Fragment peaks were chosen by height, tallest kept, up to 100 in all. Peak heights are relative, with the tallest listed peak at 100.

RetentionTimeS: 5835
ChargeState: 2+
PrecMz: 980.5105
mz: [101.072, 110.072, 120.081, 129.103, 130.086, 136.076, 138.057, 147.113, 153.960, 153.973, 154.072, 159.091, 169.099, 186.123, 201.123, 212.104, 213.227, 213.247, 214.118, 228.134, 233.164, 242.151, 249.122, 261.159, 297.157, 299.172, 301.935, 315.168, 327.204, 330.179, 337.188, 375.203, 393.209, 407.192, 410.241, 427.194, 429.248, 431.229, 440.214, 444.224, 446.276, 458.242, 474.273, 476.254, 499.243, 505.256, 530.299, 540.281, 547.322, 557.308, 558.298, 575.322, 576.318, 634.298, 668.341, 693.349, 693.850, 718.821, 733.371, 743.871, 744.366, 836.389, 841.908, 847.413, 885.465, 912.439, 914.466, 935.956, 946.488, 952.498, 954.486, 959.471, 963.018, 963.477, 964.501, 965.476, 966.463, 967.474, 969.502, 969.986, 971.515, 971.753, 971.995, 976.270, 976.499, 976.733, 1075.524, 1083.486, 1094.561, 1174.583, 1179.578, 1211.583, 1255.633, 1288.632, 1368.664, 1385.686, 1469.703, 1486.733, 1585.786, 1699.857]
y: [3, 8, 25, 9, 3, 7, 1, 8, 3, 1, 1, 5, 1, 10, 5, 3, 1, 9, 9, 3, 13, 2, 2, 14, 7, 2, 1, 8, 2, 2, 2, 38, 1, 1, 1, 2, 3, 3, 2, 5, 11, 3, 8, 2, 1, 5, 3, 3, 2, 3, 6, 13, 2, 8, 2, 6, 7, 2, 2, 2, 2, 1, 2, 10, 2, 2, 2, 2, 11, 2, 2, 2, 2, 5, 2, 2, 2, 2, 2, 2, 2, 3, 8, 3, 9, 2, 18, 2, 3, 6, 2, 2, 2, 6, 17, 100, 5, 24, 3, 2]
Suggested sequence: FLNVTPNVEVNVECRIN 0.90
Explained intensity: 71%
Bond coverage: 13 of 16
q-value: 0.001
Protein match: Sodium/potassium-transporting ATPase subunit beta-2 (Atp1b2, P14231)
Location: 248-264
Protein's organism: Mus musculus
Peptide ends: one end was not made by the enzyme
Order not fixed by the main ion series: F1-L2, C14-I16
Annotation: {"505.256": "y4", "634.298": "y5", "733.371": "y6", "847.413": "y7", "946.488": "y8", "1075.524": "y9", "1174.583": "y10", "1288.632": "y11", "1385.686": "y12", "693.349": "y12 2+", "1486.733": "y13", "743.871": "y13 2+", "1585.786": "y14", "1699.857": "y15", "261.159": "b2", "375.203": "b3", "474.273": "b4", "575.322": "b5", "914.466": "b16 2+", "228.134": "y2-H2O", "1368.664": "y12-NH3", "1469.703": "y13-NH3", "841.908": "y15-NH3 2+", "557.308": "b5-H2O", "558.298": "b5-NH3", "233.164": "a2", "446.276": "a4", "547.322": "a5", "971.995": "parent-NH3 2+", "186.123": "internal-NV-CO", "201.123": "internal-VT", "212.104": "internal-PN", "214.118": "internal-NV", "297.157": "internal-NVT-H2O", "315.168": "internal-NVT", "327.204": "internal-LNV", "440.214": "internal-PNVE", "120.081": "immonium F", "693.850": "y12 2+ 13C"}

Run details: Sample: Mus musculus. Experimental condition: strain: C57BL/10J; extract: SDS lysate, MED FASP LysC and trypsin digest. The protein sample was treated with trypsin for digestion. The peptide ions were fragmented by HCD; the mass spectrometer was Q Exactive HF.